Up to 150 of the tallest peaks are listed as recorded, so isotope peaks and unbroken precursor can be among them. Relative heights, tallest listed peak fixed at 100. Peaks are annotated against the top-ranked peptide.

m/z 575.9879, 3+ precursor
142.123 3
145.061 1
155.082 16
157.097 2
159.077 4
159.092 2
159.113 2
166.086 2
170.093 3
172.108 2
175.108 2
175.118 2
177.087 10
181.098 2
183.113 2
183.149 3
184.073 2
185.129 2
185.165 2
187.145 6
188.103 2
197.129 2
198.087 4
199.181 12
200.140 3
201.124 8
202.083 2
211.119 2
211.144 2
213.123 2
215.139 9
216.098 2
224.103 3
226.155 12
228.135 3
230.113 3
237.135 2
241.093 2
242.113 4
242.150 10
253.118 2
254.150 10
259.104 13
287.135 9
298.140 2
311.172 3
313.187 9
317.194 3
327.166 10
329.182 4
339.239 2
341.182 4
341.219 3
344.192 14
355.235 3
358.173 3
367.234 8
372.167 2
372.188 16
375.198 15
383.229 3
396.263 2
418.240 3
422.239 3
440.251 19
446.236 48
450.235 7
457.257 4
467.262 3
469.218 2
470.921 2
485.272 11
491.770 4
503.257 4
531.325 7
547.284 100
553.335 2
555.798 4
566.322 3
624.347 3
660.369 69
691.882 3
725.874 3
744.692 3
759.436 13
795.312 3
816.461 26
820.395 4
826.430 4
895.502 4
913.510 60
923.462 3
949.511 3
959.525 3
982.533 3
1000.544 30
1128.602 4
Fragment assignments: 547.28 (y(5)), 660.37 (y(6)), 913.51 (y(9)), 446.24 (y(4)), 1000.54 (y(10)), 816.46 (y(8)), 372.19 (b(4)), 155.08 (internal PG), 375.20 (y(3)), 344.19 (a(4)), 759.44 (y(7)), 259.10 (b(3)), 485.27 (b(5)), 242.15 (internal LQ), 254.15 (internal PGV), 215.14 (internal LT), 287.14 (y(2)-NH3), 367.23 (internal PGVL), 187.15 (internal LT-CO), 457.26 (y(9)++), 1128.60 (y(11)), 555.80 (y(11)-H2O++), 895.50 (y(9)-H2O), 198.09 (internal QS-H2O), 242.11 (internal SPG), 329.18 (internal LQS), 341.18 (internal SPGV), 491.77 (y(10)-H2O++), 949.51 (b(10)-H2O), 200.14 (internal NL-CO), 467.26 (b(5)-H2O), 982.53 (y(10)-H2O), 358.17 (y(3)-NH3), 355.24 (internal LLQ), 341.22 (internal NLL), 228.14 (internal NL), 311.17 (internal LQS-H2O), 224.10 (internal SPG-H2O), 216.10 (internal QS), 202.08 (internal SN), 197.13 (internal LT-H2O), 157.10 (internal GV), 188.10 (y(3)++), 184.07 (internal SN-H2O), 241.09 (b(3)-H2O), 145.06 (b(2))
Sequences that fit:
1) GSNLLLQSPGVLTAARE: 0.99
PTMs: none | Calculated monoisotopic mass: 1724.9421 Da | Intensity explained: 74% | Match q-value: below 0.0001 | Source protein: Protein EVI2A (Evi2a, P20934) | Residues: 196-212 | Precursor neutral mass: 1724.942 Da | Order taken from the database: G1-S2, A15-E17

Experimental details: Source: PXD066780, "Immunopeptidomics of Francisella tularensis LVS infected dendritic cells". Digestion: none; peptides measured without protease treatment. MS/MS acquired on Q Exactive.